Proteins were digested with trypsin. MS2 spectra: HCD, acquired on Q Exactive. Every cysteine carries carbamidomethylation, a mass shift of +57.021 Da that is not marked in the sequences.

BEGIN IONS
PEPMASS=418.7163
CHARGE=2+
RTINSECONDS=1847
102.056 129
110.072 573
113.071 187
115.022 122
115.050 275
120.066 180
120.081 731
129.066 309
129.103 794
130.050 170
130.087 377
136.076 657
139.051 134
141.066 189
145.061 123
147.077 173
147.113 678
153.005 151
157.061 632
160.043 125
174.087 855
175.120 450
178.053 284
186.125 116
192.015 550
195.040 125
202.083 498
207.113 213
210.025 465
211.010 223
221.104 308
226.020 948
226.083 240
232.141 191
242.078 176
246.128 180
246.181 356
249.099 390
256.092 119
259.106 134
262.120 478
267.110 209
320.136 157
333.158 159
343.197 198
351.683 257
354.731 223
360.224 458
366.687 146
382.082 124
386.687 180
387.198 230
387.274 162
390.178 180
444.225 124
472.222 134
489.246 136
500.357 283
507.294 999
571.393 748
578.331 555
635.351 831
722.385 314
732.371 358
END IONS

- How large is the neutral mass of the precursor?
  From (m/z − 1.00728) × 2 we get 835.418 Da.

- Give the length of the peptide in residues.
  Residue count: 8.

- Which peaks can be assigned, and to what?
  {"y1": 147.113, "y2": 246.181, "y3": 360.224, "y4": 507.294, "y5": 578.331, "y6": 635.351, "y7": 722.385, "b2": 202.083, "b3": 259.106, "y1-H2O": 129.103, "y1-NH3": 130.087, "y3-NH3": 343.197, "b3-NH3": 242.078, "a2": 174.087, "int AFN": 333.158, "int GAFN": 390.178, "Imm-F": 120.081}

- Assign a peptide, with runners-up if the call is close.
  NSGAFNVK 99%

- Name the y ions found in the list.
  y1, y2, y3, y4, y5, y6 and y7.